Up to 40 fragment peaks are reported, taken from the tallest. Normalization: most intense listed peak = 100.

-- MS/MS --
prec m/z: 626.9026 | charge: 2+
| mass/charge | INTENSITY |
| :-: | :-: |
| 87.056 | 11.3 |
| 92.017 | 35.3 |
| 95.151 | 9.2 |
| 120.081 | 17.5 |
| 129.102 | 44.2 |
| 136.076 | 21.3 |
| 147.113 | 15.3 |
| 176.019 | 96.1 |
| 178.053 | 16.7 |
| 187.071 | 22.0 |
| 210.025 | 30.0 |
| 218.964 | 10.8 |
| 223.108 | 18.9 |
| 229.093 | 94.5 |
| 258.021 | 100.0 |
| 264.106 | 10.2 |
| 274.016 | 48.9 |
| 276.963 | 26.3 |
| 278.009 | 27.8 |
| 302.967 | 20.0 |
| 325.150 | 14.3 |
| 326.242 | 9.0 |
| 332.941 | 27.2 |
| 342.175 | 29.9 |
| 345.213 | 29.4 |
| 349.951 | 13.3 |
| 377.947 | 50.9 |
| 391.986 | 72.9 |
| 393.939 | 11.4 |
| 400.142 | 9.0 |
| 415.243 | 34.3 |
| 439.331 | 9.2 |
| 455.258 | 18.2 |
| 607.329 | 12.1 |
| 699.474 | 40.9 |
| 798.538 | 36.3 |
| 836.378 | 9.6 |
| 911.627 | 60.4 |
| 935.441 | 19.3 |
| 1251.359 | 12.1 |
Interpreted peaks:
147.11  y1
345.21  y3
699.47  y6
798.54  y7
911.63  y8
229.09  b2
342.18  b3
455.26  b4
129.10  y1-H2O
325.15  b3-NH3
326.24  int. IIV
87.06  immonium N
Hits:
1. (cam)-NGIIVIIKPTK [0.40]
Precursor neutral mass: 1251.791 Da

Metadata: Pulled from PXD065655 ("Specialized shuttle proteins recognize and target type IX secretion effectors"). This sample is of Flavobacterium johnsoniae origin. Experimental condition: strain: CJ1827 (streptomycin-resistant derivative of ATCC 17061); material: cell lysate; medium: Casitone Yeast Extract (CYE); extract: anti-GFP co-immunoprecipitation after DSSO cross-linking. The protein sample was treated with trypsin for digestion. MS instrument: Q Exactive Plus. Peaks come from MaxQuant's processed lists, in which most multiply charged fragments are given as 1+.